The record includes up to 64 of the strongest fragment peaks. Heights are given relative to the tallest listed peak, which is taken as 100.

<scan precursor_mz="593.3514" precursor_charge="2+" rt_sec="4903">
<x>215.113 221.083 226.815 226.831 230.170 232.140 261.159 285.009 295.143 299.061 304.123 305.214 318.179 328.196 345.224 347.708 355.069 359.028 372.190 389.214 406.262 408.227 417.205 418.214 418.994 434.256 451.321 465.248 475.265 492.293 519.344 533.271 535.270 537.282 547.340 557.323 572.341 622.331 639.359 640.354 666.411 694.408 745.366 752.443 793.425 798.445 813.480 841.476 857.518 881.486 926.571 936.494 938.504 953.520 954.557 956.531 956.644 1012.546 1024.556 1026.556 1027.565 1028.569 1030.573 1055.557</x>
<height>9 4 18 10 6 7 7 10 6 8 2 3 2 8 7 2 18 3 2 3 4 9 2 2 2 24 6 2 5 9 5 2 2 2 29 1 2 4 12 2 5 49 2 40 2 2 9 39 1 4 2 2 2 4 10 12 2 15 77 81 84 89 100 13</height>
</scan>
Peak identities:
232.140	y2 +GR
345.224	y3 +L
492.293	y4 +F
639.359	y5 +F
752.443	y6 +I
434.256	b1 +(tmtpro)-E
547.340	b2 +I
694.408	b3 +F
841.476	b4 +F
954.557	b5 +L
215.113	y2-17
328.196	y3-17
475.265	y4-17
622.331	y5-17
406.262	a1
519.344	a2
666.411	a3
813.480	a4
926.571	a5
318.179	int. FLG
408.227	int. IFF
465.248	int. FFLG
305.214	whole tag
Proposed sequence: (tmtpro)-EIFFLGR (prob. 99%)
PTMs: a TMTpro tag on the N-terminus; Molecular formula: C51[13C]7H89N11[15N]2O13; Calculated monoisotopic mass: 1184.6878 Da; Organism: Bdellovibrio bacteriovorus; Neutral mass: 1184.688 Da

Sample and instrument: The specimen is from Bdellovibrio bacteriovorus HD100. Digestion of the proteins employed trypsin. Tandem mass spectra were obtained on Orbitrap Fusion Lumos.